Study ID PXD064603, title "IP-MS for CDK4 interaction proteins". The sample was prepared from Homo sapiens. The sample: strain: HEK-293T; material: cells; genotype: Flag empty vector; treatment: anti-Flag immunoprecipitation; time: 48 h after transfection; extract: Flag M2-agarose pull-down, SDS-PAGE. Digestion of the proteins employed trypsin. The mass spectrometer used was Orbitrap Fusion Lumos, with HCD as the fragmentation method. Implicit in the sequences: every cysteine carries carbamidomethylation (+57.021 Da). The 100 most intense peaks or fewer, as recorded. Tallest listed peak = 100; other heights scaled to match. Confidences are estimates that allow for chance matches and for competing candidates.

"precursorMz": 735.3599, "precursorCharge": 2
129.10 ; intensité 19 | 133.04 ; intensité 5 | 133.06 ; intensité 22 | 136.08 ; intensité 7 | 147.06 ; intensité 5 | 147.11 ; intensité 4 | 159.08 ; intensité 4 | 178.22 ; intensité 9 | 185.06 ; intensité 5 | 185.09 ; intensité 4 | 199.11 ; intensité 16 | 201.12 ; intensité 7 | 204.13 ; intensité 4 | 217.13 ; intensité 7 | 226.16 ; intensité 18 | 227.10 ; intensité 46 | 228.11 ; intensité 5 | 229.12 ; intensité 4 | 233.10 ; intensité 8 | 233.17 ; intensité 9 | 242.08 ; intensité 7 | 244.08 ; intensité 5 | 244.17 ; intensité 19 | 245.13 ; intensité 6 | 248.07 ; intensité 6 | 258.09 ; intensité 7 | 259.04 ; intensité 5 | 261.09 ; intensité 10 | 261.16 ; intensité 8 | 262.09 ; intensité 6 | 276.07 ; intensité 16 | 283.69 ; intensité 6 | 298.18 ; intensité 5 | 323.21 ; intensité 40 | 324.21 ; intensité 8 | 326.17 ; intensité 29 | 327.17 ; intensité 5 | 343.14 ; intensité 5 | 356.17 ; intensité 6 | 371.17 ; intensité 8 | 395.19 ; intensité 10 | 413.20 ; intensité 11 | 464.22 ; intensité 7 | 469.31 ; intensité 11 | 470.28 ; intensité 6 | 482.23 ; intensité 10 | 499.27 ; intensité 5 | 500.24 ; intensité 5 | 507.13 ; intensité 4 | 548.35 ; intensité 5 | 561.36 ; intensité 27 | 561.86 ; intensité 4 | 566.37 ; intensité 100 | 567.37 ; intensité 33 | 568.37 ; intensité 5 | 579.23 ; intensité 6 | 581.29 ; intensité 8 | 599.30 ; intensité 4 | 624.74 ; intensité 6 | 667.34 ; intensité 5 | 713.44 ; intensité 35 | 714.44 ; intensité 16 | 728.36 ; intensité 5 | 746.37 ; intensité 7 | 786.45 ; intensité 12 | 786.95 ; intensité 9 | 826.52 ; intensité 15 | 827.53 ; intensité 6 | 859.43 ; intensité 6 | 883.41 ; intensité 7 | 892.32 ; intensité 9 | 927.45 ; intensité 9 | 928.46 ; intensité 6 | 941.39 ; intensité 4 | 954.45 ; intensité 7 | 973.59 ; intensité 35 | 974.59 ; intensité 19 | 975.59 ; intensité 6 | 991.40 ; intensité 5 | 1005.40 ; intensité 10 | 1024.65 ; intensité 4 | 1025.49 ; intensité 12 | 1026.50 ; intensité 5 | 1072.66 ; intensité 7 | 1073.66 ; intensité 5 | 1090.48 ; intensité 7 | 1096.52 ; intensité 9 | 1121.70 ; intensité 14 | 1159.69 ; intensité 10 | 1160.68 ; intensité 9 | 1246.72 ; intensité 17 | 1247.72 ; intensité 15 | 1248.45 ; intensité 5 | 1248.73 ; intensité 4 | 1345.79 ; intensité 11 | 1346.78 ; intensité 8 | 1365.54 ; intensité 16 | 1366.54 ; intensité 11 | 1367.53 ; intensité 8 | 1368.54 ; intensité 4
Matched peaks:
147.11	y1
204.13	y2
883.41	y7
954.45	y8
1025.49	y9
1096.52	y10
261.09	b2
129.10	y1-18
356.17	b3-18
233.10	a2
133.04	imm(C(cam))
Top hit: EMLAAACQMFLGK (possible)